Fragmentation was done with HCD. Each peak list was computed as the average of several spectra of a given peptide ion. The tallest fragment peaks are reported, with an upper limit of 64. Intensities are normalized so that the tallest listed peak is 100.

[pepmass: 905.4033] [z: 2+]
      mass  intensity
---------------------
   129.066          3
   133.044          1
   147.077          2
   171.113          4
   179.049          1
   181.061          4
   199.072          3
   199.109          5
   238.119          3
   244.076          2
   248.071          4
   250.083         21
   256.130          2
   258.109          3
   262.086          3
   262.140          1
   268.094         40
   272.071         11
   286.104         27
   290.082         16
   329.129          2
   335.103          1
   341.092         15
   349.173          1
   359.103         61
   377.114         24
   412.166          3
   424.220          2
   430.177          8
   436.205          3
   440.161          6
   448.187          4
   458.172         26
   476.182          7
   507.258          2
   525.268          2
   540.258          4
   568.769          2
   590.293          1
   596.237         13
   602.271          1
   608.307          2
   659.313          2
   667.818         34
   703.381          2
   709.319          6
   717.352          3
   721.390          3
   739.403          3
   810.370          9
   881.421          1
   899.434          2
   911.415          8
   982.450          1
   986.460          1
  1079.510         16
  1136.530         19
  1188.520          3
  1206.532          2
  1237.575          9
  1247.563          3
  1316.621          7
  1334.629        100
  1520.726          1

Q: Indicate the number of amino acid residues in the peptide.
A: The peptide has 17 residues.

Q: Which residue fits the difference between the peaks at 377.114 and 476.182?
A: The residue matching the gap of 99.068 is valine (V), residue mass 99.068.

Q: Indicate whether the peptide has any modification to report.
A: Yep: acetylation on the N-terminus, carbamidomethylation on C2 and carbamidomethylation on C13.

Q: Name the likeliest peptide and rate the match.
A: {"[+42.0106]-SC[+57.0215]SVPTGPATTIC[+57.0215]SSDK": "firm"}

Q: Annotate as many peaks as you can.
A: 133.044 immonium C(cam), 171.113 internal PT-CO, 199.109 internal PT, 238.119 internal PTG-H2O, 248.071 internal C[+57.0215]S, 256.130 internal PTG, 262.086 a2, 262.140 y2, 272.071 b2-H2O, 290.082 b2, 335.103 internal C[+57.0215]SS, 349.173 y3, 359.103 b3-H2O, 377.114 b3, 424.220 internal PTGPA, 436.205 y4, 448.187 a4, 458.172 b4-H2O, 476.182 b4, 525.268 internal PTGPAT, 540.258 y10^2+, 568.769 y11^2+, 596.237 y5, 667.818 y13^2+, 709.319 y6, 717.352 y14^2+, 810.370 y7, 911.415 y8, 982.450 y9, 1079.510 y10, 1136.530 y11, 1237.575 y12, 1316.621 y13-H2O, 1334.629 y13, 1520.726 y15